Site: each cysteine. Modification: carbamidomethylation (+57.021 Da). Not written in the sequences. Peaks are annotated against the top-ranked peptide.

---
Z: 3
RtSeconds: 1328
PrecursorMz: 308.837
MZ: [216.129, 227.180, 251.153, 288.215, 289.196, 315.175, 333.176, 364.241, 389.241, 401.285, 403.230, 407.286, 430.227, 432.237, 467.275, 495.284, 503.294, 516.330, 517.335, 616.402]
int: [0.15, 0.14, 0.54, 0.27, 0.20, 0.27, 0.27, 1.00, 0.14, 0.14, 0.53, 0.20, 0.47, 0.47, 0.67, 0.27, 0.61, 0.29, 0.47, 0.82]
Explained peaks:
333.176 y3
430.227 y4
251.153 b2
364.241 b3
495.284 b4
315.175 y3-H2O
Peptide: LHLMPEGK
Confidence: 95%
Could also be: nothing close
Molecular formula: C41H69N11O11S; Protein: Serine hydrolase BPHL (Bphl, Q8R164); Protein positions: 264-271; Protein's organism: Mus musculus; Neutral mass: 923.489 Da; Residues the ladder does not order: L1-H2, E6-K8

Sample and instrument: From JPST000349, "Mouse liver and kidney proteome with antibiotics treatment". Organism: Mus musculus. The study asks how dysbiosis (altered gut flora, for example after antibiotic treatment) changes protein levels in mouse liver and kidney, focusing on drug-metabolizing enzymes and transporters relevant to pharmacokinetics. Conditions of this sample: material: kidney. The sample was digested using trypsin. The data come from TripleTOF 5600.